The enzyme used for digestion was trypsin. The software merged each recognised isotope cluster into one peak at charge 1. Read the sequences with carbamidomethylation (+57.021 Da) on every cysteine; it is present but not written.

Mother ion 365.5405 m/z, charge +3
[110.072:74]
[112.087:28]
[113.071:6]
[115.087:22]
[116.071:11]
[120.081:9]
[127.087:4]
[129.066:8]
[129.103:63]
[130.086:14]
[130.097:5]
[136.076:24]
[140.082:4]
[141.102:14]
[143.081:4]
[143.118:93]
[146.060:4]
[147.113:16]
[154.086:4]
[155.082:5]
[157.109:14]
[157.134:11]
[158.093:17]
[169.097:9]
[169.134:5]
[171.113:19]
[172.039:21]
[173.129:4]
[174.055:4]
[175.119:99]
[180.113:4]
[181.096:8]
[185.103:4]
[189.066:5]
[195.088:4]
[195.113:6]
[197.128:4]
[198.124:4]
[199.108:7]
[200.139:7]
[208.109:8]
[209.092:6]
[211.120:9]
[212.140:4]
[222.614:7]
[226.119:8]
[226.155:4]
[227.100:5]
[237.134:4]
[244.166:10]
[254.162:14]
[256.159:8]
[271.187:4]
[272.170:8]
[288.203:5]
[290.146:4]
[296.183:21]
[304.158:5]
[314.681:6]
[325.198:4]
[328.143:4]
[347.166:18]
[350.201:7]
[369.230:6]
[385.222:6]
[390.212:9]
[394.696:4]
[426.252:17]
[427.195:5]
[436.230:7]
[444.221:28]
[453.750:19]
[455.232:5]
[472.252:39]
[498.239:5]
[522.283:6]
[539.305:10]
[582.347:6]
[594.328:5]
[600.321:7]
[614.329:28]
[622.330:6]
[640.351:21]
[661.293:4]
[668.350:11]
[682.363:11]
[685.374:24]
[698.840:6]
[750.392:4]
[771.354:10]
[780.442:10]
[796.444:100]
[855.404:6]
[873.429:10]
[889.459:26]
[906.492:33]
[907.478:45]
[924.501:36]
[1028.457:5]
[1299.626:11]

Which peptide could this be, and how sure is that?
  GIQPARPAER 0.99

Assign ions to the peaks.
  175.119 y1
  304.158 y2
  472.252 y4
  314.681 y5²⁺
  350.201 y6²⁺
  796.444 y7
  924.501 y8
  171.113 b2
  157.109 y1-H2O
  158.093 y1-NH3
  682.363 y6-NH3
  390.212 y7-NH3²⁺
  906.492 y8-H2O
  907.478 y8-NH3
  453.750 y8-H2O²⁺
  143.118 a2
  325.198 PAR internal
  622.330 PARPAE internal
  112.087 imm(R-NH3)

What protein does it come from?
Large ribosomal subunit protein eL34 (LOC118271957, Q8WQI6, Spodoptera frugiperda), residues 53 to 62 (other genes whose proteins hold it: 1).